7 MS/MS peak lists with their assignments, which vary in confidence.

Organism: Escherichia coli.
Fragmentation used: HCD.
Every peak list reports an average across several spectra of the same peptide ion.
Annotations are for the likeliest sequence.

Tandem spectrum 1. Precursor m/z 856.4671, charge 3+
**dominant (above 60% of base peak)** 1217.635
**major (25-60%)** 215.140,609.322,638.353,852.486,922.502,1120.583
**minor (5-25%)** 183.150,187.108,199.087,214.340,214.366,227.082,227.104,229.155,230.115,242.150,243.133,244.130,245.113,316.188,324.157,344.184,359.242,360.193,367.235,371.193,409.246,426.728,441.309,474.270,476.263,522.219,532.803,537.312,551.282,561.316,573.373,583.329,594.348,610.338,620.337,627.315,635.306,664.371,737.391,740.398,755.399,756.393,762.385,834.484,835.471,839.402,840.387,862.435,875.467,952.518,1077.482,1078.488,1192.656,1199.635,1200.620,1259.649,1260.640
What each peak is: 242.150: b_2; 371.193: b_3; 755.399: b_7; 1192.656: b_12; 1259.649: y_11-17; 737.391: b_7-18; 756.393: b_7 isotope; 1260.640: y_11-17 isotope
Candidates: {"LQESSPLPVLGAVPWSFDLIATRA": "low"}

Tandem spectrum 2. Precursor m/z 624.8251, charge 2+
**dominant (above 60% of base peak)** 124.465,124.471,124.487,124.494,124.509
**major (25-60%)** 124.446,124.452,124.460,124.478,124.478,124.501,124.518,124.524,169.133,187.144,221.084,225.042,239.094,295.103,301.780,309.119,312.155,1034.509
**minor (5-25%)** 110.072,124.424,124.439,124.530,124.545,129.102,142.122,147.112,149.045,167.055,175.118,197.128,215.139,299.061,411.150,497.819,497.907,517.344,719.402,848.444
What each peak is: 147.112: y_1; 517.344: y_4; 719.402: y_6; 848.444: y_7; 1034.509: y_9; 215.139: b_2; 129.102: y_1-18; 197.128: b_2-18; 187.144: a_2
Candidates: {"LTGEESDTLRK": "high"}

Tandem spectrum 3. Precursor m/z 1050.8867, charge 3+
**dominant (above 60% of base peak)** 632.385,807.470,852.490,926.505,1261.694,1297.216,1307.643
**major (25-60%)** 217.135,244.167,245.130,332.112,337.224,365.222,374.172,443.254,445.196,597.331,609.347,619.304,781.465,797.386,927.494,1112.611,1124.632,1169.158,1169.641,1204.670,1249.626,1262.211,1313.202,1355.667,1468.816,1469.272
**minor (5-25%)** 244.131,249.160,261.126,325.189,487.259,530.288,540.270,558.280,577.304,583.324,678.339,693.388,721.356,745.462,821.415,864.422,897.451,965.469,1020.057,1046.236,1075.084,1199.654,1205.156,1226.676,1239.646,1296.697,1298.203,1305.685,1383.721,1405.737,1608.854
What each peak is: 244.167: y_2; 632.385: y_5; 745.462: y_6; 1608.854: y_13; 1112.611: y_19(2+); 1169.158: y_20(2+); 1204.670: y_21(2+); 1261.694: y_22(2+); 1297.216: y_23(2+); 1468.816: y_26(2+); 445.196: b_4; 558.280: b_5; 927.494: b_9; 540.270: b_5-18; 797.386: b_8-17; 530.288: a_5; 332.112: internal TDD; 1169.641: y_20(2+) isotope; 1205.156: y_21(2+) isotope; 1262.211: y_22(2+) isotope
Candidates: {"LTDDLANAIN(deam)ATLSKTELEDLYLPYKPK": "high"}

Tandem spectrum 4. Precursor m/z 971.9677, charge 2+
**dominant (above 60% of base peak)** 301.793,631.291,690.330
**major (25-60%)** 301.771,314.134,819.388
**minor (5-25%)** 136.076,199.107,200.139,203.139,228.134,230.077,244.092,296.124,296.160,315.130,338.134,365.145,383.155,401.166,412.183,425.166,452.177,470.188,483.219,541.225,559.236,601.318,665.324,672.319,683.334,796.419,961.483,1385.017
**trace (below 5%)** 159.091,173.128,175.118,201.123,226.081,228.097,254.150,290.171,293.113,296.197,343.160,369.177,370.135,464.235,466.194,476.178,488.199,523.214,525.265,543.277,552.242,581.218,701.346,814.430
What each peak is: 203.139: y_2; 290.171: y_3; 464.235: y_5; 690.330: y_7; 201.123: b_2; 543.277: b_5; 701.346: b_7; 814.430: b_8; 672.319: y_7-18; 296.197: b_3-18; 525.265: b_5-18; 683.334: b_7-18; 796.419: b_8-18; 173.128: a_2; 296.124: internal PES-18; 314.134: internal PES; 343.160: internal LND; 401.166: internal PESS; 488.199: internal PESSS; 559.236: internal PESSSA; 136.076: Y immonium
Candidates: {"LSLNDASLFYEPESSSAL": "very high"}

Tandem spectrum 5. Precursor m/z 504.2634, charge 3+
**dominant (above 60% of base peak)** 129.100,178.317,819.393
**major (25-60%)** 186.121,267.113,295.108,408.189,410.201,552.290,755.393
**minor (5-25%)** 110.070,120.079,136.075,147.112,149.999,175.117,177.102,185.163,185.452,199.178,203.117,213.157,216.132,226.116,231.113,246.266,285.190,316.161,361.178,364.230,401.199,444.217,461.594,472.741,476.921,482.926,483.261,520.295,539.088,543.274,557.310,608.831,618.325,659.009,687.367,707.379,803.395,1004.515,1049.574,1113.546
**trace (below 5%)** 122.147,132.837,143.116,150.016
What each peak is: 175.117: y_1; 361.178: y_3; 819.393: y_7; 410.201: y_7(2+); 1004.515: y_9; 552.290: y_10(2+); 608.831: y_11(2+); 295.108: b_2; 408.189: b_3; 444.217: y_4-64; 755.393: y_7-64; 401.199: y_7-18(2+); 520.295: y_10-64(2+); 231.113: b_2-64; 267.113: a_2; 482.926: parent-64(3+); 185.163: internal IV-28; 186.121: internal GK; 213.157: internal IV; 285.190: internal VGK; 120.079: F immonium; 483.261: parent-64(3+) isotope
Candidates: {"M(ox)FIVGKPTIM(ox)GER": "very high"}

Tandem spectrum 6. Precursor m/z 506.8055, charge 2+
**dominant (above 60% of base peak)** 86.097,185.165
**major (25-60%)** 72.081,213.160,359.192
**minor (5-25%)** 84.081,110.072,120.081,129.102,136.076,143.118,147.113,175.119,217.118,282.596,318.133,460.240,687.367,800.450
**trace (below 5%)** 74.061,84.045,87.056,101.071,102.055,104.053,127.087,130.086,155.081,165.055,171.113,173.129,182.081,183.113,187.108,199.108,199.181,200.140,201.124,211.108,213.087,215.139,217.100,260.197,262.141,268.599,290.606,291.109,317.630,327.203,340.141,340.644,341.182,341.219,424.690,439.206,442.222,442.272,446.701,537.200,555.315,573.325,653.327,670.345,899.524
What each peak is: 147.113: y_1; 262.141: y_2; 359.192: y_3; 460.240: y_4; 573.325: y_5; 687.367: y_6; 800.450: y_7; 899.524: y_8; 213.160: b_2; 129.102: y_1-18; 130.086: y_1-17; 341.182: y_3-18; 442.222: y_4-18; 555.315: y_5-18; 670.345: y_6-17; 185.165: a_2; 171.113: internal TP-28; 199.108: internal TP; 213.087: internal PD; 215.139: internal LT; 327.203: internal VIN; 341.219: internal INL; 442.272: internal INLT; 72.081: V immonium; 74.061: T immonium; 84.081: K-17 immonium; 86.097: L/I immonium; 87.056: N immonium
Candidates: {"LVINLTPDK": "very high"}

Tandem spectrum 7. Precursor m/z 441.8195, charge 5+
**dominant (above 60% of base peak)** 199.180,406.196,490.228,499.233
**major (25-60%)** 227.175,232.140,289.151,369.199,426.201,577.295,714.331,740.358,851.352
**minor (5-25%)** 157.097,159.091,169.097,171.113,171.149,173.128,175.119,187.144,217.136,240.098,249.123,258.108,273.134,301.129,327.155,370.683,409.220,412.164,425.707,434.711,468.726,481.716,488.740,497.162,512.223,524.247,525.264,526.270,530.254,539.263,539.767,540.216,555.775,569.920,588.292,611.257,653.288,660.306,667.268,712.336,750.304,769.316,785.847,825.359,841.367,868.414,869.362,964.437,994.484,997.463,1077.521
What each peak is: 175.119: y_1; 232.140: y_2; 369.199: y_3; 577.295: y_5; 289.151: y_5(2+); 740.358: y_6; 370.683: y_6(2+); 868.414: y_7; 434.711: y_7(2+); 997.463: y_8; 499.233: y_8(2+); 555.775: y_9(2+); 785.847: y_13(2+); 569.920: y_14(3+); 660.306: y_17(3+); 227.175: b_2; 994.484: b_9; 426.201: y_7-17(2+); 490.228: y_8-18(2+); 488.740: b_9-18(2+); 1077.521: b_10-18; 539.263: b_10-18(2+); 199.180: a_2; 171.113: internal GI; 240.098: internal EQ-18; 258.108: internal EQ; 273.134: internal YH-28; 301.129: internal YH; 409.220: internal TGIH; 497.162: internal HN(deam)ED
Candidates: {"LLTGIHN(deam)EDTIEQYHAHGR": "very high"}